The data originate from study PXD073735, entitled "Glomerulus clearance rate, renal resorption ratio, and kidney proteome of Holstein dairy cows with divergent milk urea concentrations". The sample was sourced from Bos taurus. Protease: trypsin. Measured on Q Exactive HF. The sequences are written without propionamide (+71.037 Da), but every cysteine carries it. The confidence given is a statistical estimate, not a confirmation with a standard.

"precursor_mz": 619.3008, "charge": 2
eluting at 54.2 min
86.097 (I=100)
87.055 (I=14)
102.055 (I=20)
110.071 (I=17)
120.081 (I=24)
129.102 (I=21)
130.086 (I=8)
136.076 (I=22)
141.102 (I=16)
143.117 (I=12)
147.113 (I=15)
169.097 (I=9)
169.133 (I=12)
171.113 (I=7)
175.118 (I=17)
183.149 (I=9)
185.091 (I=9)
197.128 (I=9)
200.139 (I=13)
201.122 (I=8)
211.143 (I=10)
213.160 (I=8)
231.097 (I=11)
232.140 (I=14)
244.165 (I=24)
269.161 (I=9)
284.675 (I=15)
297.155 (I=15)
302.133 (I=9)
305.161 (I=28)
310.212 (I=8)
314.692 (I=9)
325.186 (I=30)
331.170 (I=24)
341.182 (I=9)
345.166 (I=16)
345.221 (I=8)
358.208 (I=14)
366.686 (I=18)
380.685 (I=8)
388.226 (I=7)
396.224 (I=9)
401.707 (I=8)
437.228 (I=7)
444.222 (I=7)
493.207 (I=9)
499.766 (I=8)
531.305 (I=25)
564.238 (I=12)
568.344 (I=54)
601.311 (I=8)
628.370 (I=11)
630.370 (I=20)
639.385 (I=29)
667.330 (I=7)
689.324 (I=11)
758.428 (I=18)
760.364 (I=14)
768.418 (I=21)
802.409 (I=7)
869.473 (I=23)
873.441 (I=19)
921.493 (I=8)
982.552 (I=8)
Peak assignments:
175.118,y1
232.140,y2
345.221,y3
531.305,y4
630.370,y5
758.428,y6
921.493,y7
86.097,Imm-L/I
87.055,Imm-N
136.076,Imm-Y
Top hit: SDNYQVWLGR (99%)
Modified residues: none
Precursor error: -1.4 ppm
Explained intensity: 25%
Bonds covered: 7 of 9
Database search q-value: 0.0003
From protein: tissue kallikrein (KLK1, Q6H320)
Protein positions: 68-77
Taxon: Bos taurus
Precursor neutral mass: 1236.587 Da
Residues the ladder does not order: S1-N3